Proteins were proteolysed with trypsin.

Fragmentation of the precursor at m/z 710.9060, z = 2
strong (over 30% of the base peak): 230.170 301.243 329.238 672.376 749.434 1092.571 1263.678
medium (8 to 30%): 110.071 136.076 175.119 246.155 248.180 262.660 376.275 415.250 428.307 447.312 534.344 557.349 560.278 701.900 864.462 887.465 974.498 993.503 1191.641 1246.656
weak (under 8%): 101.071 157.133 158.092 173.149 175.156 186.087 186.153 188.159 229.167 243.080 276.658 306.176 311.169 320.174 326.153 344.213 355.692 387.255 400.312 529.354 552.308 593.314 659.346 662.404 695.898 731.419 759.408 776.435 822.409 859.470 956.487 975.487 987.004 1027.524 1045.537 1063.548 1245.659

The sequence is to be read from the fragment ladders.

The 2+ precursor at m/z 710.9060 corresponds to a neutral mass of 1419.797 Da.

Reading the y ions from the C-terminus, with water plus a proton (19.018) as the start:
y1 376.275: +357.257 = K(+229.16)
y2 447.312: +71.037 = A
y3 534.344: +87.032 = S
y4 662.404: +128.060 = Q
y5 749.434: +87.030 = S
y6 864.462: +115.028 = D
y7 993.503: +129.041 = E
y8 1092.571: +99.068 = V
Remaining mass between the last y ion and MH+: 328.23 = V with the terminal +229.16

b series, read from the N-terminus, beginning at a proton (1.007):
b1 329.238: +328.231 = V with the terminal +229.16
b2 428.307: +99.069 = V
b3 557.349: +129.042 = E
b4 672.376: +115.027 = D
b5 759.408: +87.032 = S
b6 887.465: +128.057 = Q
b7 974.498: +87.033 = S
b8 1045.537: +71.039 = A
Step from the last b ion to MH+ less water: 357.26 = K(+229.16)

Matched to (+229.16)-VVEDSQSAK(+229.16), 1419.798 Da calc.

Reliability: 0.99
Identified fragments:
immonium Q	101.071
whole tag	230.170
a(1)	301.243
b(1)	329.238
y(1)	376.275
a(2)	400.312
b(2)	428.307
y(2)	447.312
a(3)	529.354
y(3)	534.344
b(3)	557.349
y(4)	662.404
b(4)	672.376
precursor-18^2+	701.900
y(5)-18	731.419
y(5)	749.434
b(5)	759.408
a(6)	859.470
y(6)	864.462
b(6)	887.465
b(7)-18	956.487
b(7)	974.498
y(7)-18	975.487
y(7)	993.503
b(8)-18	1027.524
b(8)	1045.537
y(8)	1092.571